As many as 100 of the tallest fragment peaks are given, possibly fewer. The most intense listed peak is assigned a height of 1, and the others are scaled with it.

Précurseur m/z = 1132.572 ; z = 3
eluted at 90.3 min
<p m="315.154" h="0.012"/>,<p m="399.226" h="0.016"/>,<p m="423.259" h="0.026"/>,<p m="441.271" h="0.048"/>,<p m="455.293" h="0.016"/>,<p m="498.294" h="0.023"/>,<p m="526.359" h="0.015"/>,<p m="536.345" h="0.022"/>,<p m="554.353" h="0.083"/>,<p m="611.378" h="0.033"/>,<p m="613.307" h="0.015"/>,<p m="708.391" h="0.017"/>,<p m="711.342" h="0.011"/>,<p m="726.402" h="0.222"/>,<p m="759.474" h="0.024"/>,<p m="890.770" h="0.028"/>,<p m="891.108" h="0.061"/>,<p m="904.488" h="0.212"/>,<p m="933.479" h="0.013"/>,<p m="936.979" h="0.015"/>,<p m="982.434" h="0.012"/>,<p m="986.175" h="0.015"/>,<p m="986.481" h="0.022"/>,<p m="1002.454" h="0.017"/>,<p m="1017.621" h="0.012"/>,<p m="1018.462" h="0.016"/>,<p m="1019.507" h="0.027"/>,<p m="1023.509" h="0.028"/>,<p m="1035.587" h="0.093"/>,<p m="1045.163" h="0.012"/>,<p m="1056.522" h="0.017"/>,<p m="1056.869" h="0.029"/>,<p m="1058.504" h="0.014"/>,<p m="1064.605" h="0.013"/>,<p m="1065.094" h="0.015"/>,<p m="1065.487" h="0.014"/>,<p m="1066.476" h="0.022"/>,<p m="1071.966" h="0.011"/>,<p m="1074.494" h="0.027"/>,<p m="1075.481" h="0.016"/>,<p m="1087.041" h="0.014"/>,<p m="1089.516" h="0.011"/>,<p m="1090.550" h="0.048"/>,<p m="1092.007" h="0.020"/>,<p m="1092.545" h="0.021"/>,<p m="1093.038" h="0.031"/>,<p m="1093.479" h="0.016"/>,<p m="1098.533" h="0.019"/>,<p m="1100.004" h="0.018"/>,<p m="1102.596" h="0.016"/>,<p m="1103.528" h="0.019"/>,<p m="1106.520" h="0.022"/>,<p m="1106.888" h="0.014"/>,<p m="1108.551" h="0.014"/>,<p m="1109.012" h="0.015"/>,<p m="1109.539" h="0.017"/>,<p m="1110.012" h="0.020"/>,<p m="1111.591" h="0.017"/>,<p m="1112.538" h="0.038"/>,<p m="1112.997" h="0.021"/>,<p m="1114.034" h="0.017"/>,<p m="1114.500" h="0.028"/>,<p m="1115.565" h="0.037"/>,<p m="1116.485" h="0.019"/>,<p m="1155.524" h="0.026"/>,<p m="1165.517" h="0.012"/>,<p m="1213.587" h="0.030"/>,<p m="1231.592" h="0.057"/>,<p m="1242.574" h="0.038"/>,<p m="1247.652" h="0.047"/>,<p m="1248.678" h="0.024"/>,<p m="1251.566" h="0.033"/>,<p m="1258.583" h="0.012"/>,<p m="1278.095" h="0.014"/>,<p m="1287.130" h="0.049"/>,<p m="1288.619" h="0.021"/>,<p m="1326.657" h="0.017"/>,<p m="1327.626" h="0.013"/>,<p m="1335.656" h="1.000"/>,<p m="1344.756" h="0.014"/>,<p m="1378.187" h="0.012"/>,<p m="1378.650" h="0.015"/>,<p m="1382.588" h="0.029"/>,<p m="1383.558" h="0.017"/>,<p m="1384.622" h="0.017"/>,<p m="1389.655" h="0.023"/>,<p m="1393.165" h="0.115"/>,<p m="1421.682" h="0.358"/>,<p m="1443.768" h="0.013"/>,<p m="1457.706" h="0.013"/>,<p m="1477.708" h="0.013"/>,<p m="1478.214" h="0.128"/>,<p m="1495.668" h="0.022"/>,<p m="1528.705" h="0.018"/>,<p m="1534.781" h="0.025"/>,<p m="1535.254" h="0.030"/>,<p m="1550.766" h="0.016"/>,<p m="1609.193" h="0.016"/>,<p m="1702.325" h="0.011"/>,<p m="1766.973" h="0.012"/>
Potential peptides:
#1 EVVILGDPPPSGSIYGADFFKPGELVSATGM[Oxidation]TK (90%)
Chemical formula: C154H239N35O49S
Monoisotopic mass: 3394.7007 Da
Bonds covered: 8 of 32
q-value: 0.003
Measured neutral mass: 3394.694 Da
Stretches of unproven order: E1-V3, P9-P22, G23-V26, S27-K33
Fragment annotation:
mz,ion
399.226,int. ILGD
423.259,b4-H2O
441.271,b4
526.359,a5
536.345,b5-H2O
554.353,b5
611.378,b6
708.391,b7-H2O
711.342,y7
726.402,b7
1023.509,y30³⁺
1087.041,b21-NH3²⁺
1109.539,y11
1287.130,y25²⁺
1326.657,y26-H2O²⁺
1335.656,y26²⁺
1378.187,b27-NH3²⁺
1393.165,y27²⁺
1421.682,y28²⁺
1478.214,y29²⁺
1534.781,y30²⁺

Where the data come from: Enzyme used for proteolysis: trypsin. Mass spectrometer: LTQ Orbitrap Velos. Fragmentation method: CID.